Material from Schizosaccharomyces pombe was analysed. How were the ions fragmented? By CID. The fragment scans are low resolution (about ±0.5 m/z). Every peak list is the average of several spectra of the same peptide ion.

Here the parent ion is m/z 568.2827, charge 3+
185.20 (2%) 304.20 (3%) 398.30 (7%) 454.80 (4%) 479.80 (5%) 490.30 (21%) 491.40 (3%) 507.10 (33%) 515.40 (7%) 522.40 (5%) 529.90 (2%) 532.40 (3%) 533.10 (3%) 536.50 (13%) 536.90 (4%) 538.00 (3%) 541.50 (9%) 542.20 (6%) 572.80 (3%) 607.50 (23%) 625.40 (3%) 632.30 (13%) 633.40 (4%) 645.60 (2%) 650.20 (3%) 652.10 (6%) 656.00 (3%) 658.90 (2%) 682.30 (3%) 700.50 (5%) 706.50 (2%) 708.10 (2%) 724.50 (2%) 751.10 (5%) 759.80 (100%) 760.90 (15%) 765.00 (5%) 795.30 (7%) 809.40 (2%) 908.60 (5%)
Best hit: ALPNHFEVYAAWER (0.99)
Modifications: none
Explained intensity: 70%
Bond coverage: 7 of 13
Source protein: Uncharacterized oxidoreductase C26H5.09c (SPAC26H5.09c, O13991)
Location: 25-38
Species: Schizosaccharomyces pombe
Residues the ladder does not order: A1-L2, P3-E7
Ion assignments:
304.20,y2
490.30,y3
632.30,y5
795.30,y6
759.80,y12^2
507.10,y12^3
185.20,b2
809.40,b7
908.60,b8
454.80,b8^2
536.50,b9^2
607.50,b11^2
700.50,b12^2
765.00,b13^2
491.40,y3 isotope
633.40,y5 isotope